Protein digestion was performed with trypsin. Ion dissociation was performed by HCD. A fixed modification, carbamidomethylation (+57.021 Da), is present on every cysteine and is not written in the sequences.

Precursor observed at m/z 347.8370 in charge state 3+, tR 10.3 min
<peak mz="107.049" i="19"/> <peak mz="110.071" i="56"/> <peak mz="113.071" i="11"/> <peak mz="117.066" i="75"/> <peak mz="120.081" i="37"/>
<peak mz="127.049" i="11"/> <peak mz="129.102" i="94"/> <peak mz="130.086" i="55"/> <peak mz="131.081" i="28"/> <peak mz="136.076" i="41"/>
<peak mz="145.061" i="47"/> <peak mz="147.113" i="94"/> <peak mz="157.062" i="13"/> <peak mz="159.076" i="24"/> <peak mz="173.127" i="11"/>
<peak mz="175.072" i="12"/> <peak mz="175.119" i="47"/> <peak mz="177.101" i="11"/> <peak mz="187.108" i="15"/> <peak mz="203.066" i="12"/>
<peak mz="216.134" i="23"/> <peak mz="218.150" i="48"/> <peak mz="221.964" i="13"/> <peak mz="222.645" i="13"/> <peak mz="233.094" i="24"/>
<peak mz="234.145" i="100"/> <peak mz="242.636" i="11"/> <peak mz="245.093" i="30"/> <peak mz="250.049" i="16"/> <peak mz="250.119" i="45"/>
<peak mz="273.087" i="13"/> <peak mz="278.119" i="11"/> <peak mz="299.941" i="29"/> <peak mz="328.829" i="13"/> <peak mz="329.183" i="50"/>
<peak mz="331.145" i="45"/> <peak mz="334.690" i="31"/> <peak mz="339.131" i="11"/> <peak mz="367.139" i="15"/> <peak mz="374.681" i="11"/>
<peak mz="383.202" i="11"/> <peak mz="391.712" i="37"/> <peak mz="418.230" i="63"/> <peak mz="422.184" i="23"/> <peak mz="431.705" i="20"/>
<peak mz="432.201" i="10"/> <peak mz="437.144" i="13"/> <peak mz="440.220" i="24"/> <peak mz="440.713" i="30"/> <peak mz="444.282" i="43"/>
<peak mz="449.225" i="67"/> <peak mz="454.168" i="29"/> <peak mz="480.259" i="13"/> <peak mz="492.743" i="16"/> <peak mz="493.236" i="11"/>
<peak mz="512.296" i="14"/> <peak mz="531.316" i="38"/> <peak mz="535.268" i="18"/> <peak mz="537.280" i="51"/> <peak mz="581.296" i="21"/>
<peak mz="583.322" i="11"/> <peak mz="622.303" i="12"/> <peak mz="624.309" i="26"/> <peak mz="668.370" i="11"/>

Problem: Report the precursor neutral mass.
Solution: 1040.489 Da. Working: subtract the proton mass 1.00728 from the m/z, then multiply by 3.

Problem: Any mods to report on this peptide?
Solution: No, nothing to report.

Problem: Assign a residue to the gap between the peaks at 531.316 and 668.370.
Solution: The residue matching the gap of 137.054 is histidine (H), residue mass 137.059.

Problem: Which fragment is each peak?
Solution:
  147.113 y1
  234.145 y2
  444.282 y4
  222.645 y4^2
  531.316 y5
  668.370 y6
  334.690 y6^2
  391.712 y7^2
  449.225 y8^2
  492.743 y9^2
  328.829 y9^3
  145.061 b2
  129.102 y1-H2O
  130.086 y1-NH3
  216.134 y2-H2O
  383.202 y7-NH3^2
  440.220 y8-H2O^2
  440.713 y8-NH3^2
  127.049 b2-H2O
  117.066 a2
  175.072 internal SD-CO
  203.066 internal SD
  367.139 internal DNH
  454.168 internal SDNH
  110.071 immonium H

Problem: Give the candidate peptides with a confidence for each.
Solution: {"GSDNHSPISK": 0.99}